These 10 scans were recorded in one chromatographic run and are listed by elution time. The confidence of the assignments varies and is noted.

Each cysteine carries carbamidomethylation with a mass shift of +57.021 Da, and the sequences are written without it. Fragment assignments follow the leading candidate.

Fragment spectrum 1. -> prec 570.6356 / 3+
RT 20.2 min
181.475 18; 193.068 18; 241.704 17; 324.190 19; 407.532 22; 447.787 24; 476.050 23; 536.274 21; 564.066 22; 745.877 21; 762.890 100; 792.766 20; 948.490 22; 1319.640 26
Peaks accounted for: 447.79 y7++ | 762.89 y13++
Possible identities: {"GKGEEGEEPQRPLKR": "60%"}

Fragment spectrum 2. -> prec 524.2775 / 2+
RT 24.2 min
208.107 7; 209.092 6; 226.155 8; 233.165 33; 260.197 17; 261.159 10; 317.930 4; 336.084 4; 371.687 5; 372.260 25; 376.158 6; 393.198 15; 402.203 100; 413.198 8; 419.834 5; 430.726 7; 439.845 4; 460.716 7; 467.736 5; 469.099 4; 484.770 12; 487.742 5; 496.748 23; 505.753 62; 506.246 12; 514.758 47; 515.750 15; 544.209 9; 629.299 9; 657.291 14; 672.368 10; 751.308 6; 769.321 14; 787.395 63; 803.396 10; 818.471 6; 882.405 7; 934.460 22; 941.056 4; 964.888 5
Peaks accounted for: 233.17 a2 | 261.16 b2 | 372.26 y3 | 467.74 y8++ | 672.37 y6 | 787.40 y7 | 934.46 y8
Possible identities: {"LFDANDPKK": "75%"}

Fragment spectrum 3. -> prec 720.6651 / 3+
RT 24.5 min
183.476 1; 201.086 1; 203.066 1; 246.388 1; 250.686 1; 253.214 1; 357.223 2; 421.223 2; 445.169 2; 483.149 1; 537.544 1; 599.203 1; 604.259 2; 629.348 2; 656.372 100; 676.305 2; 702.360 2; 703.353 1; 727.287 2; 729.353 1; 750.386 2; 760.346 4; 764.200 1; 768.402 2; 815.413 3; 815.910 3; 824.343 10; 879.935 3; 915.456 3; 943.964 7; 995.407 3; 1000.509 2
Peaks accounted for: 750.39 y8-H2O | 768.40 y8 | 824.34 b17++
Possible identities: {"GDDRESVTTGTGDTPASGSPPR": "45%"}

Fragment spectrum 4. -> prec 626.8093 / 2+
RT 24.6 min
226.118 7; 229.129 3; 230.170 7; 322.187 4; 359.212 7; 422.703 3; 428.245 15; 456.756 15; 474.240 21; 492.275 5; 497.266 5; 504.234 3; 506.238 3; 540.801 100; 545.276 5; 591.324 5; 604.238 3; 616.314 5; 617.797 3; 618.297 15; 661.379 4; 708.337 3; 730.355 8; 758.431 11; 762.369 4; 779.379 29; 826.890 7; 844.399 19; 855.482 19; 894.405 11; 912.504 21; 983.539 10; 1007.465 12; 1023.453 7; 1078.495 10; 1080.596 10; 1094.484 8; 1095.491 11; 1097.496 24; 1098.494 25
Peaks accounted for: -
Possible identities: none found

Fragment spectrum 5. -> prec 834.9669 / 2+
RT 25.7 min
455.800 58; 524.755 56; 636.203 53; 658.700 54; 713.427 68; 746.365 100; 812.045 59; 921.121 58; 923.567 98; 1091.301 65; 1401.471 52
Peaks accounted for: 713.43 b6 | 746.37 y7 | 923.57 b8
Possible identities: {"SLRKEVPLPSQEGTK": "60%"}

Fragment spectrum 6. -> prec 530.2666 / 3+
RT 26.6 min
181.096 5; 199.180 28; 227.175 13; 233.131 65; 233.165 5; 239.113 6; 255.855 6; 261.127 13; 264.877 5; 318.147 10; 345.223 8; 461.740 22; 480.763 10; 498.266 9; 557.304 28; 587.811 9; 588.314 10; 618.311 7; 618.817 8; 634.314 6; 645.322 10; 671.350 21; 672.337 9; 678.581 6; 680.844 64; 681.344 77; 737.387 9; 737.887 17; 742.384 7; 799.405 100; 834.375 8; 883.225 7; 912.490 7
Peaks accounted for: -
Possible identities: no reliable match
Several fragments fit a peptide of similar m/z: M[+15.9949]IGANPDAVR, 2+, precursor 530.27. Ions: 261.13 b2 | 318.15 b3 | 345.22 y3 | 557.30 y5 | 671.35 y6 | 742.38 y7 | 799.41 y8 | 912.49 y9

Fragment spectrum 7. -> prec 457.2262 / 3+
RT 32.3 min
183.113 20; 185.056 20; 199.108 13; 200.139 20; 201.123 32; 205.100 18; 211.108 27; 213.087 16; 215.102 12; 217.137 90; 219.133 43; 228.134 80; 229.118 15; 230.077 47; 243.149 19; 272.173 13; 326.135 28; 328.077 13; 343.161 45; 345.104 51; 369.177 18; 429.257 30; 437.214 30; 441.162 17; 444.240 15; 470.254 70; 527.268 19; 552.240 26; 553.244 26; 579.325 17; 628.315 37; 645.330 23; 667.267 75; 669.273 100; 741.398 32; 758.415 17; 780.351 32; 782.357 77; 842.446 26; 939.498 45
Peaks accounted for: -
Possible identities: unknown
Several fragments fit a peptide of similar m/z: SLTMPTLTSHQR, 3+, precursor 457.91. Ions: 201.12 b2 | 527.27 y4 | 628.32 y5 | 741.40 y6 | 842.45 y7 | 939.50 y8

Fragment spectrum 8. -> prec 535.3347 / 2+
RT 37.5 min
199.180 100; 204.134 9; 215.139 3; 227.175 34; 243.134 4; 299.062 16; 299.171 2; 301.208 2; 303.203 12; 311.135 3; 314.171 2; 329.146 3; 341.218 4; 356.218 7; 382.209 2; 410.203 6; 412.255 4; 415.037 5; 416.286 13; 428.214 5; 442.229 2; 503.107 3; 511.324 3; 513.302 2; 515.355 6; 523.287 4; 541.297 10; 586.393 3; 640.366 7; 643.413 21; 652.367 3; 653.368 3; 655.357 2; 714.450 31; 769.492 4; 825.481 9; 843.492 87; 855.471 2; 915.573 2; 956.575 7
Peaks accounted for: -
Possible identities: unassigned

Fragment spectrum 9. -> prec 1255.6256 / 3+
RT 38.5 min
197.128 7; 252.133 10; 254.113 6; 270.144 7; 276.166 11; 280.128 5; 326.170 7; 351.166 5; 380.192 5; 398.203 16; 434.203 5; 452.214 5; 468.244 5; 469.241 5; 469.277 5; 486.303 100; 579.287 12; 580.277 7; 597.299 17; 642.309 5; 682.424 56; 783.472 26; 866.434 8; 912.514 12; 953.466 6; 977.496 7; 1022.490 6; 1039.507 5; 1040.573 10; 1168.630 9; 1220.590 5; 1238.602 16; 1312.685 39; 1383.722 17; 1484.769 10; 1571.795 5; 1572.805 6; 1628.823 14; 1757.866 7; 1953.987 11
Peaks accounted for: -
Possible identities: unknown

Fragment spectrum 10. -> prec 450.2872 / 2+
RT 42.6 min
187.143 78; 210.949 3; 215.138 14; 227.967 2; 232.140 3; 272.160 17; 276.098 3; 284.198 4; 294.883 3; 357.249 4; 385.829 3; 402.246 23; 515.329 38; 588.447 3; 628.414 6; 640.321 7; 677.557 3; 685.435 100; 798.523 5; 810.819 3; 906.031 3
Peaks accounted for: 272.16 b3 | 402.25 y3 | 515.33 y4 | 628.41 y5
Possible identities: {"ASLLLNIR": "65%"}

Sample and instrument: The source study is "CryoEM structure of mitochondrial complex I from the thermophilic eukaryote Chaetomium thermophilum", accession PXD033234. The sample under study is from Thermochaetoides thermophila. Sample conditions: material: purified mitochondrial complex I. The peptides result from digestion with trypsin. Instrument: Orbitrap Fusion Lumos; fragmentation: HCD.